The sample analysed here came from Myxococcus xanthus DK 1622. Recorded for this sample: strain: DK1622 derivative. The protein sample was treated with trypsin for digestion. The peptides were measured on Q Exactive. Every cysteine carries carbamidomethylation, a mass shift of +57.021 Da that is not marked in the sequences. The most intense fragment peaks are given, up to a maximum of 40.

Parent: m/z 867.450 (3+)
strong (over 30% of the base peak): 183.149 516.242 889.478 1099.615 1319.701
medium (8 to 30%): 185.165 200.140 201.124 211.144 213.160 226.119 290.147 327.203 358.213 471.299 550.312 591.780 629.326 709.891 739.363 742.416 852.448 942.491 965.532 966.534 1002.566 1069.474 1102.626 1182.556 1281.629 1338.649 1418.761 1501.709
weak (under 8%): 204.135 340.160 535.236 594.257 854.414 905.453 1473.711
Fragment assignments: 183.149 -> internal PI-CO | 185.165 -> internal LV-CO | 201.124 -> internal VT | 211.144 -> internal PI | 213.160 -> internal LV | 290.147 -> y2 | 340.160 -> internal GPGQ | 358.213 -> internal PIF | 471.299 -> internal PIFL | 516.242 -> y4 | 535.236 -> b11++ | 550.312 -> y9++ | 591.780 -> b12++ | 629.326 -> y5 | 709.891 -> y12++ | 742.416 -> y6 | 889.478 -> y7 | 1002.566 -> y8 | 1069.474 -> b11 | 1099.615 -> y9 | 1182.556 -> b12 | 1281.629 -> b13 | 1319.701 -> y11 | 1338.649 -> b14 | 1418.761 -> y12 | 1473.711 -> a15 | 1501.709 -> b15
Possible sequences:
- GGDVTYHGPGQLVGYPIFLLPEDR | probable, 90%
Mods: none; Molecular formula: C120H178N30O35; Theoretical neutral mass: 2599.3071 Da; Intensity explained: 83%; Bonds covered: 11 of 23; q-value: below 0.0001; Protein: Octanoyltransferase (lipB, Q9X6X4); Protein positions: 77-100; Precursor neutral mass: 2599.328 Da; Order not shown by the fragments: G1-Q11, P21-E22, D23-R24